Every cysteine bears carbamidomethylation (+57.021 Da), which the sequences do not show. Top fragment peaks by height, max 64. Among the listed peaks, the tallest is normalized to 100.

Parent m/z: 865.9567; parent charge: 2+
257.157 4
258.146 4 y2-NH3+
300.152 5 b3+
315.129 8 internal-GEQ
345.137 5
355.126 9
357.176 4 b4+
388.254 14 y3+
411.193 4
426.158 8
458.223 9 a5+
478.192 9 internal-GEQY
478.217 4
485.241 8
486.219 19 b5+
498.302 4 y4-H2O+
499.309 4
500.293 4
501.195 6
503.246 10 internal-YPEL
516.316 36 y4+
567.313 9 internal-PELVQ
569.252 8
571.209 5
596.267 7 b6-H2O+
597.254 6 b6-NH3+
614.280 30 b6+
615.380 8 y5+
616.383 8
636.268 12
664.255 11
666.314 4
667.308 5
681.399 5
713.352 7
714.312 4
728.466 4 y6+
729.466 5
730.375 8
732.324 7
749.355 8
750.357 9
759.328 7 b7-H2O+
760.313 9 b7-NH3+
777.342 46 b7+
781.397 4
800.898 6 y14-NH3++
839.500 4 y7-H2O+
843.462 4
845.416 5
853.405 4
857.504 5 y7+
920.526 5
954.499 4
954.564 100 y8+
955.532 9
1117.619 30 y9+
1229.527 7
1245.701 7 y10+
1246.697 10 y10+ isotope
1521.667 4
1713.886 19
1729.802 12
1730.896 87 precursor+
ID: LGEGEQYPELVQLQK
ID confidence: firm
Competing matches: -
Molecular formula: C77H123N19O26; Share of listed intensity explained: 67%; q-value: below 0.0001; Precursor neutral mass: 1729.899 Da

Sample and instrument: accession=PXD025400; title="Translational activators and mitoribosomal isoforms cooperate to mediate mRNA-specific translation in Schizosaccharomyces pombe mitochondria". The sample comes from Schizosaccharomyces pombe 927. Sample details: material: mitochondria; extract: anti-cMyc immunoprecipitate. Cleavage enzyme: trypsin. Instrument used: timsTOF Pro.